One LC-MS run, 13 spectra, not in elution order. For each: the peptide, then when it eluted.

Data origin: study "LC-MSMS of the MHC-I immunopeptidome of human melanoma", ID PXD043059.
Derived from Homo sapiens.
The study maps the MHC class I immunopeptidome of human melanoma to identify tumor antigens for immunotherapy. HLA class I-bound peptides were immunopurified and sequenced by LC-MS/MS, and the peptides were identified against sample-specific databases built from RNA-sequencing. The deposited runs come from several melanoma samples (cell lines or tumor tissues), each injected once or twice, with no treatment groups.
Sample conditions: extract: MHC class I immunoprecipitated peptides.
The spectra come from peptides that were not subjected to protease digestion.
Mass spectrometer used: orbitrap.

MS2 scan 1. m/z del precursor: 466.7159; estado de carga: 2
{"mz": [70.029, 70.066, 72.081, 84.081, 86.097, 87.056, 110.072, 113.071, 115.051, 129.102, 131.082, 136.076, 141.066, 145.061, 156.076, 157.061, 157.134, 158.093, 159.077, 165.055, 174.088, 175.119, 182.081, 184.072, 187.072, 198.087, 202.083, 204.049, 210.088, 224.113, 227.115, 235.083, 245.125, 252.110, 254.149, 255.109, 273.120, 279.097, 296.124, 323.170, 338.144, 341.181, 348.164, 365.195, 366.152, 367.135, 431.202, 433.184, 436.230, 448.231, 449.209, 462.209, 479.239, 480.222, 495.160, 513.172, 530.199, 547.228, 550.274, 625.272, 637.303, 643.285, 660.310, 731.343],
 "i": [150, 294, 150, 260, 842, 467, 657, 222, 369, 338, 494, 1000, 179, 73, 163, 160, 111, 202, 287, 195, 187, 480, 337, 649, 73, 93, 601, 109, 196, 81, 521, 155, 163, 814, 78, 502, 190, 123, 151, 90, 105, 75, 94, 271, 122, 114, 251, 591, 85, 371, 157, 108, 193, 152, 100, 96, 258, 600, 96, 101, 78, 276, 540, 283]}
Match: GGSALNHNY
Estimated confidence: firm
Annotated peaks: 86.097 [immonium L/I], 87.056 [a2], 110.072 [immonium H], 115.051 [b2], 131.082 [int. SA-CO], 136.076 [immonium Y], 141.066 [int. SA-H2O], 145.061 [int. GS], 159.077 [int. SA], 174.088 [a3], 182.081 [y1], 184.072 [b3-H2O], 202.083 [b3], 224.113 [int. NH-CO], 245.125 [a4], 252.110 [int. NH], 255.109 [b4-H2O], 273.120 [b4], 279.097 [y2-NH3], 296.124 [y2], 365.195 [int. LNH], 366.152 [int. NHN], 433.184 [y3], 436.230 [int. ALNH], 479.239 [int. LNHN], 530.199 [y4-NH3], 547.228 [y4], 637.303 [b7], 643.285 [y5-NH3], 660.310 [y5], 731.343 [y6]
RT: 30.5 min

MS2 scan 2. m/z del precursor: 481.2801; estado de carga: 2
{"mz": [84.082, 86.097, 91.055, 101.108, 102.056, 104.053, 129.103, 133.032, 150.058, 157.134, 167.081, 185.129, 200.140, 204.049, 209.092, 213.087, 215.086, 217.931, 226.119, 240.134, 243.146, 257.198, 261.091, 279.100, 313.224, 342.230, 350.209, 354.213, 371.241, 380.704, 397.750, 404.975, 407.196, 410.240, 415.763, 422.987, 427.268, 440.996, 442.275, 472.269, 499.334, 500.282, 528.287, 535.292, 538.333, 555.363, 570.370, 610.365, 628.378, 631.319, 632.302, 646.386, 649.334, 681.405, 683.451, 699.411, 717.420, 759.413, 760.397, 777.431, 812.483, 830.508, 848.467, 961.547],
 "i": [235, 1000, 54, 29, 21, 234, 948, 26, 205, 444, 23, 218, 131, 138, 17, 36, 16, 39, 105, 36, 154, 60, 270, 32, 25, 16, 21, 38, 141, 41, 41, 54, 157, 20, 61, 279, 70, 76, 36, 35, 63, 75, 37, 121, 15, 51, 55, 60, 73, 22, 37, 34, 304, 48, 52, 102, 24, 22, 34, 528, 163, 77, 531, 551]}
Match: LAKNKKEM
Estimated confidence: firm
Annotated peaks: 84.082 [immonium K-NH3], 86.097 [immonium L/I], 101.108 [immonium K], 102.056 [immonium E], 104.053 [immonium M], 150.058 [y1], 157.134 [a2], 185.129 [b2], 200.140 [int. AK], 243.146 [int. KN], 257.198 [int. KK], 261.091 [y2-H2O], 279.100 [y2], 313.224 [b3], 342.230 [b6^2+], 371.241 [int. KNK], 380.704 [y6-NH3^2+], 397.750 [b7-H2O^2+], 407.196 [y3], 410.240 [b4-NH3], 427.268 [b4], 442.275 [int. AKNK], 472.269 [prec-H2O^2+], 499.334 [int. KNKK], 500.282 [int. NKKE], 535.292 [y4], 538.333 [b5-NH3], 555.363 [b5], 631.319 [y5-H2O], 632.302 [y5-NH3], 649.334 [y5], 683.451 [b6], 759.413 [y6-H2O], 760.397 [y6-NH3], 777.431 [y6], 848.467 [y7], 961.547 [prec]
RT: 14.0 min

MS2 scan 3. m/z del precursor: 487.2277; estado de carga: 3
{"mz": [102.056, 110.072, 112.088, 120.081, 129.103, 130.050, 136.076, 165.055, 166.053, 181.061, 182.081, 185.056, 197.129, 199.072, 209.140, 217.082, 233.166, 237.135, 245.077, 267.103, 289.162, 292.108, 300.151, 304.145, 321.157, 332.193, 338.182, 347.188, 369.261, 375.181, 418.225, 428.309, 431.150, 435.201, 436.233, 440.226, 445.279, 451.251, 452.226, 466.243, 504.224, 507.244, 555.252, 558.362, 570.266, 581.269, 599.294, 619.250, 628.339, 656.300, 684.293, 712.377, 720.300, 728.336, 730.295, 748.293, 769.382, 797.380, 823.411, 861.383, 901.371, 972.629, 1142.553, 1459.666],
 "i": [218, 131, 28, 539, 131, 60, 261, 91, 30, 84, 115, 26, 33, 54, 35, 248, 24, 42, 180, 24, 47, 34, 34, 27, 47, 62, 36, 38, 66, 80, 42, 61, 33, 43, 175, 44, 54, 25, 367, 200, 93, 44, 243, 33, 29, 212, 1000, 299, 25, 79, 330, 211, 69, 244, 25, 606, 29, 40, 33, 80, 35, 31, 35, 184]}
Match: RM[Oxidation]AEDELFNRY
Estimated confidence: firm
Annotated peaks: 102.056 [immonium E], 112.088 [immonium R-NH3], 120.081 [immonium F], 136.076 [immonium Y], 182.081 [y1], 217.082 [int. ED-CO], 245.077 [int. ED], 300.151 [y4^2+], 304.145 [b2], 321.157 [y2-NH3], 338.182 [y2], 347.188 [a3], 375.181 [b3], 435.201 [y3-NH3], 440.226 [b4-CH4SO], 452.226 [y3], 504.224 [b4], 555.252 [b5-CH4SO], 599.294 [y4], 619.250 [b5], 684.293 [b6-CH4SO], 712.377 [y5], 720.300 [a6], 748.293 [b6], 797.380 [b7-CH4SO], 823.411 [y6-H2O], 861.383 [b7], 1459.666 [prec]
RT: 52.0 min

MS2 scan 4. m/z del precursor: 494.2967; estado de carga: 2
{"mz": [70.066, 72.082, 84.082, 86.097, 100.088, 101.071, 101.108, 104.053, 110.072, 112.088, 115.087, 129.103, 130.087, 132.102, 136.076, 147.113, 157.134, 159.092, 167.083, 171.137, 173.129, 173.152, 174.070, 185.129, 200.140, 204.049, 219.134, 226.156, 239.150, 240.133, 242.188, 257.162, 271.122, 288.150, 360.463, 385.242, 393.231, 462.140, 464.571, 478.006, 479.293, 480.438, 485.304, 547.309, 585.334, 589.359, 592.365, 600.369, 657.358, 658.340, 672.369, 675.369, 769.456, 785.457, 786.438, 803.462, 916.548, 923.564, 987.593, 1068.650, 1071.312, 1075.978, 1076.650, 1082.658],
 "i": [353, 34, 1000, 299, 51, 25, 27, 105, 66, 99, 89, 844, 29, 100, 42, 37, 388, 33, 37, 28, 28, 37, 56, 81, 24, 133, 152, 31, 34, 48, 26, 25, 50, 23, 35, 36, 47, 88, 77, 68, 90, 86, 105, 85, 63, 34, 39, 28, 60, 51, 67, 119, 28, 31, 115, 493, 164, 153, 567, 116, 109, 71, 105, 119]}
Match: ALKQKAESL
Estimated confidence: firm
Annotated peaks: 84.082 [immonium K-NH3], 86.097 [immonium L/I], 101.071 [immonium Q], 101.108 [immonium K], 132.102 [y1], 157.134 [a2], 185.129 [b2], 219.134 [y2], 393.231 [y7-H2O^2+], 547.309 [y5], 657.358 [y6-H2O], 658.340 [y6-NH3], 675.369 [y6], 769.456 [b7], 785.457 [y7-H2O], 786.438 [y7-NH3], 803.462 [y7], 916.548 [y8]
RT: 28.6 min

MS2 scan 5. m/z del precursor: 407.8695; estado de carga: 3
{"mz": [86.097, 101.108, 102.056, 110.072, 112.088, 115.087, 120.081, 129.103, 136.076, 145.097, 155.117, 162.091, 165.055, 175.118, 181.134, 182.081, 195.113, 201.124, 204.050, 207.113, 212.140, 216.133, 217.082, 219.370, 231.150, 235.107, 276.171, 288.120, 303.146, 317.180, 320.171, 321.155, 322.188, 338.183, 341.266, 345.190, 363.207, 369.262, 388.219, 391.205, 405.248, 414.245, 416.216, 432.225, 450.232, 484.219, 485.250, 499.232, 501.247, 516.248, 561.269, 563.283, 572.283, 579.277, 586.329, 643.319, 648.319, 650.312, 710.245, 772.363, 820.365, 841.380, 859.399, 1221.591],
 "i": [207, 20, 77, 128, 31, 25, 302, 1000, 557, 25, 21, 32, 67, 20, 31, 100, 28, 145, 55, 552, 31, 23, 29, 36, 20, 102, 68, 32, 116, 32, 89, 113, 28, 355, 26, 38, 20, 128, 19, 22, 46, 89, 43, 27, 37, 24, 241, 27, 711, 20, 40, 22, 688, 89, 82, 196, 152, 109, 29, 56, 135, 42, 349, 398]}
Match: SFKSEAAYRY
Estimated confidence: firm
Annotated peaks: 101.108 [immonium K], 102.056 [immonium E], 112.088 [immonium R-NH3], 120.081 [immonium F], 136.076 [immonium Y], 182.081 [y1], 207.113 [a2], 216.133 [int. KS], 217.082 [int. SE], 235.107 [b2], 276.171 [int. FK], 288.120 [int. SEA], 320.171 [y2-H2O], 321.155 [y2-NH3], 338.183 [y2], 345.190 [b3-H2O], 363.207 [b3], 416.216 [int. KSEA], 432.225 [b4-H2O], 450.232 [b4], 484.219 [y3-NH3], 485.250 [y8-H2O^2+], 501.247 [y3], 561.269 [b5-H2O], 572.283 [y4], 579.277 [b5], 643.319 [y5], 650.312 [b6], 772.363 [y6], 841.380 [y7-H2O], 859.399 [y7], 1221.591 [prec]
RT: 38.7 min

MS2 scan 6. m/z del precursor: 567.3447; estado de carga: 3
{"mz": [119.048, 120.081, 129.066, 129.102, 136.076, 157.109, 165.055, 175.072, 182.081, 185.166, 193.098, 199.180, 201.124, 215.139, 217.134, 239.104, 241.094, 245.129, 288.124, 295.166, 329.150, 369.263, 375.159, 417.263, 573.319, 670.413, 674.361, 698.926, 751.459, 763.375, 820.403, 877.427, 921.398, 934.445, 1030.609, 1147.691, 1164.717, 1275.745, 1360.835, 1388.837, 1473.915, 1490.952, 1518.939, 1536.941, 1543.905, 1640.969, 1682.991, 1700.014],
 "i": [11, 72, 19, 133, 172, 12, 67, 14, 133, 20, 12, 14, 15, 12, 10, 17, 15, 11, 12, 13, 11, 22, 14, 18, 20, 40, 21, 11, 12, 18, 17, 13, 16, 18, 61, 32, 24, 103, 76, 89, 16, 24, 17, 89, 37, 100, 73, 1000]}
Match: RFLPRPIRQQLLY
Estimated confidence: firm
Annotated peaks: 120.081 [immonium F], 136.076 [immonium Y], 182.081 [y1], 295.166 [y2], 417.263 [b3], 670.413 [b5], 698.926 [y11^2+], 751.459 [b12-NH3^2+], 1030.609 [y8], 1147.691 [b9-NH3], 1164.717 [b9], 1275.745 [b10-NH3], 1388.837 [b11-NH3], 1490.952 [a12], 1518.939 [b12], 1543.905 [y12], 1700.014 [prec]
RT: 64.2 min

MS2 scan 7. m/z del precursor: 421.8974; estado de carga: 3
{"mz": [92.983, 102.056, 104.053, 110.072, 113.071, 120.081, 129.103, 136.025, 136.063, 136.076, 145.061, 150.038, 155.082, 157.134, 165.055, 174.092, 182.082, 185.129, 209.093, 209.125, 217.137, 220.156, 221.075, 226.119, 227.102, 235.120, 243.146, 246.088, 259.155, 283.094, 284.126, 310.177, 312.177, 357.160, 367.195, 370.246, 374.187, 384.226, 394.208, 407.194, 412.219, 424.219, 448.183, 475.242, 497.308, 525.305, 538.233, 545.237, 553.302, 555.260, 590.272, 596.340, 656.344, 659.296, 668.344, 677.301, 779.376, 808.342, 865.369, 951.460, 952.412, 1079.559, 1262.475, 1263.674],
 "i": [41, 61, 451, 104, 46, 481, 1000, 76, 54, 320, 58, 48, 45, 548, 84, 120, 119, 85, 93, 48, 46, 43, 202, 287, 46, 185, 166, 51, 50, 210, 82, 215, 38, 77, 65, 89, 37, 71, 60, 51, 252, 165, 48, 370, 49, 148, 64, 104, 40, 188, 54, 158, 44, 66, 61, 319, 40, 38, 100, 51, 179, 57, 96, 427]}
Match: AIKGPELMNKY
Estimated confidence: firm
Annotated peaks: 102.056 [immonium E], 104.053 [immonium M], 136.076 [immonium Y], 157.134 [a2], 182.082 [y1], 185.129 [b2], 284.126 [int. GPE], 310.177 [y2], 370.246 [b4], 374.187 [int. MNK], 407.194 [y3-NH3], 412.219 [b8-NH3^2+], 424.219 [y3], 538.233 [y4-NH3], 555.260 [y4], 596.340 [b6], 668.344 [y5], 779.376 [y6-H2O], 951.460 [y8], 1079.559 [y9], 1263.674 [prec]
RT: 50.4 min

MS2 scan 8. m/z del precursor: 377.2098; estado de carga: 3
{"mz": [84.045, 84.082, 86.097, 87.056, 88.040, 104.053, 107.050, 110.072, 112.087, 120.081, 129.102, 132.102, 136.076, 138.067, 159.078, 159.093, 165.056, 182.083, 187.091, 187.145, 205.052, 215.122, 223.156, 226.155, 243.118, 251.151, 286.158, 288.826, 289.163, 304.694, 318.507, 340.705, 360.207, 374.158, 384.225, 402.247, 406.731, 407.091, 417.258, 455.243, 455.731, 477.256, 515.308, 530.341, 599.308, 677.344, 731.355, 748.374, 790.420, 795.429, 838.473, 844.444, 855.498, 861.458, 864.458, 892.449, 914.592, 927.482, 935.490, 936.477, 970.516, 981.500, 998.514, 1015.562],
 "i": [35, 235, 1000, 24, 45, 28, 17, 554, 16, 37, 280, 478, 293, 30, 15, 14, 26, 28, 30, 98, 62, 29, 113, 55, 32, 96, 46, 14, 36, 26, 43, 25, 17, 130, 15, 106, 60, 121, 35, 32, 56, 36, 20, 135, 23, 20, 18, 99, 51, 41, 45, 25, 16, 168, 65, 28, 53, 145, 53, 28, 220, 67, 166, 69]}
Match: HLRKYNDAL
Estimated confidence: good
Annotated peaks: 84.082 [immonium K-NH3], 86.097 [immonium L/I], 87.056 [immonium N], 88.040 [immonium D], 110.072 [immonium H], 112.087 [immonium R-NH3], 132.102 [y1], 136.076 [immonium Y], 223.156 [a2], 251.151 [b2], 340.705 [b5-H2O^2+], 406.731 [b6^2+], 455.243 [b7-H2O^2+], 455.731 [b7-NH3^2+], 795.429 [b6-NH3], 861.458 [y7-H2O], 927.482 [b7], 981.500 [b8-NH3], 998.514 [b8]
RT: 31.1 min

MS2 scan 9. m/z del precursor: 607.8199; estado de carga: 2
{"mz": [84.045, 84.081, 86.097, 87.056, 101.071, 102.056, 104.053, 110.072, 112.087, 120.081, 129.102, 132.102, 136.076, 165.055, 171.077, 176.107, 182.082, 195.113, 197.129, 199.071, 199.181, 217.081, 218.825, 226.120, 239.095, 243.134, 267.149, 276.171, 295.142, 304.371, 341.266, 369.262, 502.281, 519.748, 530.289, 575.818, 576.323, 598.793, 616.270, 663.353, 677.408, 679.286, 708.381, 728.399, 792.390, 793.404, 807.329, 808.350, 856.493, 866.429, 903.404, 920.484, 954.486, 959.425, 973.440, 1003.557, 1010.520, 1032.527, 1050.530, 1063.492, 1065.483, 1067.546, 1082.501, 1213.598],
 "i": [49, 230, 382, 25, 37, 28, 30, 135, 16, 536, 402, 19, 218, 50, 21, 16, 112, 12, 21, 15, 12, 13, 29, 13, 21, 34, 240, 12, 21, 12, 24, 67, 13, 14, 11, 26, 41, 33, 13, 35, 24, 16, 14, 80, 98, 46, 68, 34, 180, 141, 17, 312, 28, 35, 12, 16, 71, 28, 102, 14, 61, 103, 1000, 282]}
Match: FFKERVM[Oxidation]EI
Estimated confidence: firm
Annotated peaks: 84.045 [immonium E-H2O], 84.081 [immonium K-NH3], 86.097 [immonium L/I], 102.056 [immonium E], 104.053 [immonium M], 112.087 [immonium R-NH3], 120.081 [immonium F], 132.102 [y1], 243.134 [y2-H2O], 267.149 [a2], 295.142 [b2], 575.818 [prec-CH4SO^2+], 663.353 [y5], 708.381 [b5], 792.390 [y6], 920.484 [y7], 954.486 [b7], 1003.557 [y8-CH4SO], 1050.530 [y8-NH3], 1067.546 [y8]
RT: 50.1 min

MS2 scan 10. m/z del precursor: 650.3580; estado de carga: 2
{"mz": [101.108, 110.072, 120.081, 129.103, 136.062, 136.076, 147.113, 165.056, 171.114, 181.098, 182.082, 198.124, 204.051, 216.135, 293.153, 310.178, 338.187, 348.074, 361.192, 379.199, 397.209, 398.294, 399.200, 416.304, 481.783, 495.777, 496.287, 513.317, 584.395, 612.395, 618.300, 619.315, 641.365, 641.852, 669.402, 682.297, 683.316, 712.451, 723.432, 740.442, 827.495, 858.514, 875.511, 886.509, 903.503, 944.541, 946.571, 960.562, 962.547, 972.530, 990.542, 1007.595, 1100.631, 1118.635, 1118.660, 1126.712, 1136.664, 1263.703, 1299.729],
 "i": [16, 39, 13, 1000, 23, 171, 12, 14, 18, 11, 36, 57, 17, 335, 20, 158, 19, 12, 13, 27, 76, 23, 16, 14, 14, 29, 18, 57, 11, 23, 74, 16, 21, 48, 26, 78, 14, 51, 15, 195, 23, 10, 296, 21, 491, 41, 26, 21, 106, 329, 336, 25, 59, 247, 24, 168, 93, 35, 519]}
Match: KLRDVGAYSKY
Estimated confidence: firm
Annotated peaks: 101.108 [a1], 136.076 [immonium Y], 182.082 [y1], 198.124 [int. SK-H2O], 216.135 [int. SK], 293.153 [y2-NH3], 310.178 [y2], 379.199 [y3-H2O], 397.209 [y3], 398.294 [b3], 495.777 [b9^2+], 496.287 [b4-NH3], 513.317 [b4], 641.852 [prec-NH3^2+], 669.402 [b6], 712.451 [a7], 740.442 [b7], 875.511 [a8], 903.503 [b8], 962.547 [a9], 972.530 [b9-H2O], 990.542 [b9], 1100.631 [b10-H2O], 1118.635 [b10]
RT: 36.4 min

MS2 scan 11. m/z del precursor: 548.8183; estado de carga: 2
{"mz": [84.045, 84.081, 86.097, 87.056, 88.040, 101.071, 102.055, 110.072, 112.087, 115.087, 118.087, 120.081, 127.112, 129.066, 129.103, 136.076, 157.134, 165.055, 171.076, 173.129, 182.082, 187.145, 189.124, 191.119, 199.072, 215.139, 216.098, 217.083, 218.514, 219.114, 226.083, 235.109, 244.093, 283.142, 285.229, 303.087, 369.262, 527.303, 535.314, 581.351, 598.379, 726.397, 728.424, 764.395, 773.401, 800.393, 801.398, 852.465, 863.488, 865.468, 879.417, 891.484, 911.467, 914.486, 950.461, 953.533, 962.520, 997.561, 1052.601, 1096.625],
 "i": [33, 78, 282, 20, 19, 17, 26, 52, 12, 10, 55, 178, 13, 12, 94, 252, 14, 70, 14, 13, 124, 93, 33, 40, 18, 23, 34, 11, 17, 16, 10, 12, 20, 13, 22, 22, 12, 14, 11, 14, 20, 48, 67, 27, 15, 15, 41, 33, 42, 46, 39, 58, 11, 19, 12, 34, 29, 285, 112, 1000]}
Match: TLRARFYAV
Estimated confidence: firm
Annotated peaks: 86.097 [immonium L/I], 112.087 [immonium R-NH3], 118.087 [y1], 120.081 [immonium F], 136.076 [immonium Y], 187.145 [a2], 189.124 [y2], 215.139 [b2], 581.351 [b5-NH3], 598.379 [b5], 726.397 [y6], 728.424 [b6-NH3], 865.468 [y7-NH3], 891.484 [b7-NH3], 962.520 [b8-NH3], 1096.625 [prec]
RT: 51.3 min

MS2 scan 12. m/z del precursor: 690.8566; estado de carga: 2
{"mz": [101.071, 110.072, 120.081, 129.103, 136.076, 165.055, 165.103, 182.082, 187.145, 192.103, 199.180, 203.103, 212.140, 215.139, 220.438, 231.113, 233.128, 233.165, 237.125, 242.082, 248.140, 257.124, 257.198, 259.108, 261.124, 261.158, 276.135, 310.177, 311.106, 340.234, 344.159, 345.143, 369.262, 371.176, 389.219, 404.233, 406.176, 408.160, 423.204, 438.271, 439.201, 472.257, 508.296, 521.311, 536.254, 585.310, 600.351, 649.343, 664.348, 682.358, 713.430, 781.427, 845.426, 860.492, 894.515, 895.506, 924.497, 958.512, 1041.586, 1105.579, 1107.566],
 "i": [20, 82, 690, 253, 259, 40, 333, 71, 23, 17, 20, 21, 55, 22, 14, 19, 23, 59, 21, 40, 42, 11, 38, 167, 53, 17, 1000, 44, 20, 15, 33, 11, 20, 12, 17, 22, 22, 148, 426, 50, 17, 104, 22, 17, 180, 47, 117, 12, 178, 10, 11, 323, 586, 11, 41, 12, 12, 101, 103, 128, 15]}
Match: FQFIPYM[Oxidation]KKY
Estimated confidence: firm
Annotated peaks: 101.071 [immonium Q], 120.081 [immonium F], 136.076 [immonium Y], 182.082 [y1], 233.128 [int. PY-CO], 233.165 [int. FI-CO], 248.140 [a2], 257.198 [int. KK], 259.108 [b2-NH3], 261.124 [int. PY], 261.158 [int. FI], 276.135 [b2], 310.177 [y2], 311.106 [int. YM[Oxidation]], 389.219 [int. QFI], 404.233 [int. M[Oxidation]KK], 406.176 [b3-NH3], 408.160 [int. PYM[Oxidation]], 423.204 [b3], 438.271 [y3], 439.201 [int. YM[Oxidation]K], 521.311 [y4-CH4SO], 536.254 [int. PYM[Oxidation]K], 585.310 [y4], 664.348 [int. PYM[Oxidation]KK], 781.427 [y6-CH4SO], 845.426 [y6], 894.515 [y7-CH4SO], 958.512 [y7], 1041.586 [y8-CH4SO], 1105.579 [y8]
RT: 64.2 min

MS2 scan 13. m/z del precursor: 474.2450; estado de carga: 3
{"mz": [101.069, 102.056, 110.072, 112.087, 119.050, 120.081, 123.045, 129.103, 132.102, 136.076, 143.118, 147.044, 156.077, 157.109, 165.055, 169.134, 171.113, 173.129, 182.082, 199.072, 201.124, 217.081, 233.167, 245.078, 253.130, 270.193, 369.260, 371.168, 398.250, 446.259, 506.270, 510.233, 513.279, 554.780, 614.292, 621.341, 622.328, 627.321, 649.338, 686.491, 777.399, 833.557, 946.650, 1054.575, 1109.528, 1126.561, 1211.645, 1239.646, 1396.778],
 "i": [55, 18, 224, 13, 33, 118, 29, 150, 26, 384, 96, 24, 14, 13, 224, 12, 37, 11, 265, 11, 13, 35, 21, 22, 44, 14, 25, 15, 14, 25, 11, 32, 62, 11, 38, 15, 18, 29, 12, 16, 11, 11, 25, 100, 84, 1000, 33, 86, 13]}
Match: RLQDNVREDLY
Estimated confidence: firm
Annotated peaks: 102.056 [immonium E], 112.087 [immonium R-NH3], 136.076 [immonium Y], 182.082 [y1], 217.081 [int. ED-CO], 245.078 [int. ED], 270.193 [b2], 398.250 [b3], 506.270 [b8^2+], 513.279 [b4], 554.780 [b9-H2O^2+], 627.321 [b5], 1109.528 [b9-NH3], 1126.561 [b9], 1211.645 [a10], 1239.646 [b10]
RT: 48.6 min